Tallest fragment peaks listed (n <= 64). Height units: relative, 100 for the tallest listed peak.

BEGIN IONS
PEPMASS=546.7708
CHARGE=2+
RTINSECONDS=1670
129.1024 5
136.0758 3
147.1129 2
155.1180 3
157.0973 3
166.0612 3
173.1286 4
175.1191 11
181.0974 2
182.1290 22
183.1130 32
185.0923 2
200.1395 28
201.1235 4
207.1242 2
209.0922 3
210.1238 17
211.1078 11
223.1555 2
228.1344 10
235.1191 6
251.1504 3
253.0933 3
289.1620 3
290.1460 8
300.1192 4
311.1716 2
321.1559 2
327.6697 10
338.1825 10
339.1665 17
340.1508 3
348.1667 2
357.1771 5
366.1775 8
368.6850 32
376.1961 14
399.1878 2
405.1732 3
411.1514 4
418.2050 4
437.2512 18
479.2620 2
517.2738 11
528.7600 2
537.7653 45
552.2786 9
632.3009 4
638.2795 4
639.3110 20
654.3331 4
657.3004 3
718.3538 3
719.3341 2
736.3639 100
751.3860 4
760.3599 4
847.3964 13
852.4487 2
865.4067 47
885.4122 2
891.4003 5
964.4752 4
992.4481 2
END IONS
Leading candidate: QVEPSDVYR
Match confidence: almost certain
Formula: C47H73N13O17
Calculated monoisotopic mass: 1091.5247 Da
Intensity explained: 68%
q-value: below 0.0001
Protein match: Lon protease (lon, A0AA86AM78)
Position in protein: 685-693
Species: Sulfurospirillum multivorans
Order not fixed by the main ion series: none
Marked peaks: Imm-Y 136.0758 | int(PS-CO) 157.0973 | y(1) 175.1191 | int(PS) 185.0923 | a(2) 200.1395 | b(2)-H2O 210.1238 | b(2)-NH3 211.1078 | b(2) 228.1344 | int(PSD) 300.1192 | y(2)-NH3 321.1559 | y(2) 338.1825 | b(3)-H2O 339.1665 | b(3)-NH3 340.1508 | b(3) 357.1771 | y(6)²⁺ 368.6850 | int(PSDV) 399.1878 | y(3) 437.2512 | parent-H2O²⁺ 537.7653 | y(4) 552.2786 | b(6)-H2O 638.2795 | y(5) 639.3110 | y(6)-H2O 718.3538 | y(6)-NH3 719.3341 | y(6) 736.3639 | y(7)-H2O 847.3964 | y(7) 865.4067 | y(8) 964.4752

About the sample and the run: The study covers Sulfurospirillum multivorans and Sulfurospirillum cavolei NBRC 109482. Proteomics of Sulfurospirillum multivorans and Sulfurospirillum cavolei to study fermentative hydrogen production. Cells were grown on pyruvate alone (fermentation) or pyruvate with fumarate as electron acceptor (respiration), and their proteomes were compared to identify the hydrogenase and enzymes involved in fermentation. Sample details: material: cells; extract: crude extract, short SDS gel cleanup. Enzyme: trypsin. MS instrument: Orbitrap Fusion | fragmentation: HCD.